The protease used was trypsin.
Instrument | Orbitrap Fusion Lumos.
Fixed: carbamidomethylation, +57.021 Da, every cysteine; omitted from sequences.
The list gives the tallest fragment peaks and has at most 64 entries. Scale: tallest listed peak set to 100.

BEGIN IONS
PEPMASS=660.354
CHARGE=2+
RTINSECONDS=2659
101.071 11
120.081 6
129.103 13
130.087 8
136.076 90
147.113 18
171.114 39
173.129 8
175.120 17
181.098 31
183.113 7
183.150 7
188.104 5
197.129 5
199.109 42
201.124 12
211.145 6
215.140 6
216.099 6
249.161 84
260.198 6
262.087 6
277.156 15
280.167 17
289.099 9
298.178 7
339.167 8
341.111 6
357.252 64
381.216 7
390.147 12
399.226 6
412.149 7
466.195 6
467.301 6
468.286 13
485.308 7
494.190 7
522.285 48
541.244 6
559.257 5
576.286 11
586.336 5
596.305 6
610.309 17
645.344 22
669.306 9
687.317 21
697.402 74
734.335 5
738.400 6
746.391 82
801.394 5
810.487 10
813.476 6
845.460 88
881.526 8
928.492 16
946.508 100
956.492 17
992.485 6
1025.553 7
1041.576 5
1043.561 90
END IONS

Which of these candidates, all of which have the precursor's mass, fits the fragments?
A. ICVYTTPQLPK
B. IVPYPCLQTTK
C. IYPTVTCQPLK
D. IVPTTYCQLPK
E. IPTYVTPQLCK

Select C (IYPTVTCQPLK). Looking at matched b and y ions, we get 3 for A, 1 for B, 11 for C, 4 for D and 5 for E.

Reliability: 99%
Ion assignments: 946.508 -> y8; 1043.561 -> y9; 136.076 -> imm(Y); 845.460 -> y7; 249.161 -> a2; 746.391 -> y6; 357.252 -> y3; 522.285 -> y9^2; 199.109 -> int. PT; 171.114 -> int. PT-CO; 181.098 -> int. PT-H2O; 645.344 -> y5; 687.317 -> int. PTVTCQ; 147.113 -> y1; 280.167 -> int. PTV-H2O; 928.492 -> y8-H2O; 277.156 -> b2; 129.103 -> y1-H2O; 468.286 -> y4-NH3; 201.124 -> int. TV; 390.147 -> int. TCQ; 101.071 -> imm(Q); 289.099 -> int. CQ; 173.129 -> int. TV-CO; 130.087 -> y1-NH3; 298.178 -> int. PTV; 183.150 -> int. PL-CO; 1025.553 -> y9-H2O; 183.113 -> int. TV-H2O; 485.308 -> y4; 260.198 -> y2; 399.226 -> int. PTVT; 211.145 -> int. PL; 262.087 -> int. TC; 467.301 -> y4-H2O; 559.257 -> int. PTVTC